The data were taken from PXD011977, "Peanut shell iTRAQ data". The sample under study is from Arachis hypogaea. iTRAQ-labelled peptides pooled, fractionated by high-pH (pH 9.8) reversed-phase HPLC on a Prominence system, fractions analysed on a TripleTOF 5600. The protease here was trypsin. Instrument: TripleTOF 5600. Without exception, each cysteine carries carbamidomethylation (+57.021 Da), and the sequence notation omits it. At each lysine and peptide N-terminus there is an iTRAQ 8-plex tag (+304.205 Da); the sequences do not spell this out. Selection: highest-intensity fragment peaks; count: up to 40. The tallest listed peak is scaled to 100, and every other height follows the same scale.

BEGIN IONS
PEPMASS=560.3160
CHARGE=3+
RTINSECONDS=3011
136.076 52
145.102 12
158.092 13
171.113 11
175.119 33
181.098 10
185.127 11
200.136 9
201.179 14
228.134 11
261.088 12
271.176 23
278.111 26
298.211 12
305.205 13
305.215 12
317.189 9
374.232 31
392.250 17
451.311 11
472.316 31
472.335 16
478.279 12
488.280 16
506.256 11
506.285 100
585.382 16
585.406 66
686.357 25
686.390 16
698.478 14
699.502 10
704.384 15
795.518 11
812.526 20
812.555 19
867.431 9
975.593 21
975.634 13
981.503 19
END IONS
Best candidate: SNPTYNILALLR, confident, 99%
Mods: only the fixed ones | Intensity explained: 68% | Precursor neutral mass: 1677.926 Da | Order taken from the database: P3-T4, A9-L11
Peak assignments: 175.119: y1 | 472.316: y4 | 585.406: y5 | 698.478: y6 | 812.526: y7 | 975.593: y8 | 392.250: b1 | 506.285: b2 | 704.384: b4 | 867.431: b5 | 981.503: b6 | 158.092: y1-17 | 271.176: y2-17 | 795.518: y7-17 | 488.280: b2-18 | 686.390: b4-18 | 185.127: internal LA | 200.136: internal NI-28 | 228.134: internal NI | 278.111: internal YN | 298.211: internal ILA | 136.076: Imm-Y